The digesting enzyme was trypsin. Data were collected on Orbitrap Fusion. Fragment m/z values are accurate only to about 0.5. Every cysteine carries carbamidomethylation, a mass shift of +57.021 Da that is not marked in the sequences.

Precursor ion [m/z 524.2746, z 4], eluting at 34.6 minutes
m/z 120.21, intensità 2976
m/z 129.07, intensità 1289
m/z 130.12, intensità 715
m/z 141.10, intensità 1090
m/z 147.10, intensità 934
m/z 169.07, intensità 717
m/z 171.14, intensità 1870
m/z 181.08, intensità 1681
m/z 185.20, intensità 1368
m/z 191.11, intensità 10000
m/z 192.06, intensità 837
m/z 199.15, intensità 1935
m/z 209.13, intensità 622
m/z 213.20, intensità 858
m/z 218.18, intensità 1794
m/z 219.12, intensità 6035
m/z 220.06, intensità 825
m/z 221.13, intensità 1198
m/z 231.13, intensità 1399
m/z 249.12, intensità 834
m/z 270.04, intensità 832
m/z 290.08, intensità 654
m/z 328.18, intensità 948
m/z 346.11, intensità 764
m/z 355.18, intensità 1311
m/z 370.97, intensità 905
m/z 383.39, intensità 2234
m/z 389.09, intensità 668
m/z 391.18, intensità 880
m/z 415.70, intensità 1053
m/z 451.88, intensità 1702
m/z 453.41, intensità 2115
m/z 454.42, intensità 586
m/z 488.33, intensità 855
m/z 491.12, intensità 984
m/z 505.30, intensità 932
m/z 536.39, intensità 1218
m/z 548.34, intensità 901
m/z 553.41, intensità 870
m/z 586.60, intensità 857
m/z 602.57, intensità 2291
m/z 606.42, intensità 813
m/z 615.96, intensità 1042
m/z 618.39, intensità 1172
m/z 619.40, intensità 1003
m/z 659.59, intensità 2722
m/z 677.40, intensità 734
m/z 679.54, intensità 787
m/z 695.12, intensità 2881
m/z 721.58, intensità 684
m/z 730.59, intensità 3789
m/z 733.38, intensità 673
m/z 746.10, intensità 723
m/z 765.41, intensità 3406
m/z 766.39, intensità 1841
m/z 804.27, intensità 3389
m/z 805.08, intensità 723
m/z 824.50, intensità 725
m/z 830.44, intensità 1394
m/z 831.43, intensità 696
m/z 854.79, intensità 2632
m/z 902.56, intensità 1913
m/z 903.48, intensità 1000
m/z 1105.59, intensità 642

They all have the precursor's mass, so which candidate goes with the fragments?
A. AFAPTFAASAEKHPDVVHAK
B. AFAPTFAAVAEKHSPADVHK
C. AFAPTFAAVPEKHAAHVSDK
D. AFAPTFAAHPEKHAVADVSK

A, peptide AFAPTFAASAEKHPDVVHAK. How many b and y ions match? 21 for A, 14 for B, 14 for C and 13 for D.

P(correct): 0.99
Annotation: 120.21 = Imm-F, 129.07 = y1-H2O, 147.10 = y1, 191.11 = a2, 218.18 = y2, 219.12 = b2, 290.08 = b3, 355.18 = y3, 383.39 = y7^2+, 451.88 = y8^2+, 488.33 = b5, 536.39 = y15^3+ or y5-NH3, 553.41 = y5, 602.57 = y17^3+, 615.96 = y11^2+, 659.59 = y12^2+, 695.12 = y13^2+, 721.58 = y14-H2O^2+, 730.59 = y14^2+, 765.41 = y7, 766.39 = y7 13C, 804.27 = y15^2+, 854.79 = y16^2+, 902.56 = y8, 903.48 = y8 13C